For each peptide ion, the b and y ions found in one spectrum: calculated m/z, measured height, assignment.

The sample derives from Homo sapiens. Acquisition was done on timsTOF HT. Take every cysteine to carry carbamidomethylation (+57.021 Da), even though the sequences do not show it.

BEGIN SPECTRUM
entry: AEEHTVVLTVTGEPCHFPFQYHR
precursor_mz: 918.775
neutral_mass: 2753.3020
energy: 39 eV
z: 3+
mass,Abundance,label
467.188,0.557,b4
568.236,0.458,b5
667.305,0.420,b6
694.819,1.000,y10^2+
766.373,0.336,b7
847.421,0.305,y6
887.910,0.443,y14^2+
938.433,0.573,y15^2+
994.489,0.458,y7
1044.510,0.282,y17^2+
1094.044,0.221,y18^2+
1140.541,0.321,b20^2+
1144.568,0.618,y19^2+
1213.097,0.420,y20^2+
1291.579,0.321,y9
1388.632,0.252,y10
END SPECTRUM

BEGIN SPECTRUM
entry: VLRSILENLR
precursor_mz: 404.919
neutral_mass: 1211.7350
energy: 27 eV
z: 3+
mass,Abundance,label
402.246,0.351,y3
456.293,0.447,b4
500.799,0.809,y8^2+
531.289,1.000,y4
557.341,0.840,y9^2+
569.377,0.309,b5
644.373,0.596,y5
END SPECTRUM

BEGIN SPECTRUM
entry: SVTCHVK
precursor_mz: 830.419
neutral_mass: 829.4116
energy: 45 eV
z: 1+
mass,Abundance,label
383.240,0.359,y3
448.186,0.728,b4
543.271,0.543,y4
585.245,1.000,b5
644.318,0.543,y5
684.313,0.663,b6
END SPECTRUM